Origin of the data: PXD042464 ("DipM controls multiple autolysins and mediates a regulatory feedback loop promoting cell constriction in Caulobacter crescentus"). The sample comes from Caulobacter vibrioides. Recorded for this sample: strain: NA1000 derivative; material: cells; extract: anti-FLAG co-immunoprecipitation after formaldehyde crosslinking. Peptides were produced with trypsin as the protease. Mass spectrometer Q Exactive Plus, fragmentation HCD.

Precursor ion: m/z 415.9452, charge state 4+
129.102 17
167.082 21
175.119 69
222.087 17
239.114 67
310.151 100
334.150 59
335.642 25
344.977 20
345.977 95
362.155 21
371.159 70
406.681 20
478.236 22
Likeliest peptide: THAPASGNLAAPSSAER, carrying an aluminium ion in place of three protons (+23.958 Da) at an undetermined site - about even, 40%
Measured neutral mass: 1659.752 Da
Fragment ions:
y1 175.119
y6(2+) 335.642
y7(2+) 371.159
y8(2+) 406.681
b2 239.114
b3 310.151
b5 478.236
y7-18(2+) 362.155